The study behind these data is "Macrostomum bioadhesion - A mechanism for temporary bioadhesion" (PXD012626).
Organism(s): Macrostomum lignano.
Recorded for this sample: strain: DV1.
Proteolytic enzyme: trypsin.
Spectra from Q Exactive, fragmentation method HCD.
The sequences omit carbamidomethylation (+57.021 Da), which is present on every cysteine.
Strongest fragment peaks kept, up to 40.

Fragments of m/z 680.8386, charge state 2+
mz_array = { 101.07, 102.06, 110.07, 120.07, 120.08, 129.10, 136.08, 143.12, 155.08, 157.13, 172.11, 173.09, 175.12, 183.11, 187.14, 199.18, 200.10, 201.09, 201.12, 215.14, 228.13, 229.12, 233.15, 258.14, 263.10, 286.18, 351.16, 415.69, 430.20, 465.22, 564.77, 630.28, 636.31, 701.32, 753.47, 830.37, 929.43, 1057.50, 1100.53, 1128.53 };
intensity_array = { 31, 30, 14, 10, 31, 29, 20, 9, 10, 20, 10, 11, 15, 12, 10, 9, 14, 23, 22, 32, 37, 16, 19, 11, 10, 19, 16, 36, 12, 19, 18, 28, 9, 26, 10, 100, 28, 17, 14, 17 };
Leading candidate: RASDAEAEVQALT, almost certain
Chemical formula: C55H93N17O23 | Calculated monoisotopic mass: 1359.6630 Da | Matched intensity: 73% | Cleavages seen: 8 of 12 | Cleavage: one end was not made by the enzyme | Stretches of unproven order: R1-D4, A5-E6
Peaks accounted for: 830.37 b(8), 228.13 internal VQ, 415.69 b(8)^2, 215.14 y(2)-18, 101.07 imm(Q), 102.06 y(1)-18, 630.28 b(6), 929.43 b(9), 701.32 b(7), 201.09 internal AE, 201.12 internal EV-28, 465.22 b(9)^2, 286.18 y(3)-18, 233.15 y(2), 564.77 b(11)^2, 1128.53 b(11), 1057.50 b(10), 229.12 internal EV, 351.16 b(7)^2, 1100.53 a(11), 200.10 internal QA, 430.20 b(4), 173.09 internal AE-28, 172.11 internal QA-28, 120.07 y(1)